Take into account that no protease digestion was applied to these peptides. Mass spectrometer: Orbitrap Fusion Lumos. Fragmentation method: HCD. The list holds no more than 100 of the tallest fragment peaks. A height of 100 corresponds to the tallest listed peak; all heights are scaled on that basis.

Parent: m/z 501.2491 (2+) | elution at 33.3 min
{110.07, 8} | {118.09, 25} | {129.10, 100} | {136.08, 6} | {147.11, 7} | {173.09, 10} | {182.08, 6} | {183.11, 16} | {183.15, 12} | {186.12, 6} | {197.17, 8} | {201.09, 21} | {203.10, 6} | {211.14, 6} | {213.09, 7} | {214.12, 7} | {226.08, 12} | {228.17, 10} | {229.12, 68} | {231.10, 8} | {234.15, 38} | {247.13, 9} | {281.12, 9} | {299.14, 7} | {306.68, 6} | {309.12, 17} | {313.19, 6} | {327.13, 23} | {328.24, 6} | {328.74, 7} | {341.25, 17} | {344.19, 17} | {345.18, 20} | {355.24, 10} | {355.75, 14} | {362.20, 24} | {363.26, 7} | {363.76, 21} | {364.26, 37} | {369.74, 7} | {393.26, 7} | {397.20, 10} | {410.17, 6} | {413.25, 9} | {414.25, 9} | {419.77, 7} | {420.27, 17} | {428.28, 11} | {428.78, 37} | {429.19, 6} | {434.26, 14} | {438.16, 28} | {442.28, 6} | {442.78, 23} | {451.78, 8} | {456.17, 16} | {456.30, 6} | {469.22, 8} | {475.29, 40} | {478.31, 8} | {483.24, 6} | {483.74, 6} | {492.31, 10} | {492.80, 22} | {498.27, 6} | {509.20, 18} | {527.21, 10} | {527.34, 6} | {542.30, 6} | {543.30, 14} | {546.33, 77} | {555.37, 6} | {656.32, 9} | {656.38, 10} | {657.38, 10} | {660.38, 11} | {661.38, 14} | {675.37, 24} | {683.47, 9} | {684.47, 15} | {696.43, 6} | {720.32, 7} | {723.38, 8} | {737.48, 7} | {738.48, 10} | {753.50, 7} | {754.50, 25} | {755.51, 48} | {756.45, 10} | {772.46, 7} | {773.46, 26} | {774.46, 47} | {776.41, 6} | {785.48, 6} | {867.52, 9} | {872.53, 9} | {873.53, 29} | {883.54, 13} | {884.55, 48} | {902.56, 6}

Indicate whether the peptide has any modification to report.
Yes, the peptide is modified: cyclisation to pyroglutamate on the N-terminus.

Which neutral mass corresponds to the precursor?
Neutral mass: 1000.484 Da; formula: (m/z − 1.00728) × 2.

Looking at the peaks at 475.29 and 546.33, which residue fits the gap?
Taking the difference yields 71.04, in agreement with alanine (A), residue mass 71.04.

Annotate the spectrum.
129.10  y1-H2O
147.11  y1
226.08  b2
234.15  y2
299.14  a3
309.12  b3-H2O
313.19  internal-ALQ
327.13  b3
344.19  y3-H2O
345.18  y3-NH3
362.20  y3
438.16  b4-H2O
456.17  b4
475.29  y4
509.20  b5-H2O
527.21  b5
546.33  y5
675.37  y6
776.41  y7

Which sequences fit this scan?
(-17.03)-QNTEALQSK (prob. 99%)

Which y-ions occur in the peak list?
y1, y2, y3, y4, y5, y6 and y7.

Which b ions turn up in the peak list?
b2, b3, b4 and b5.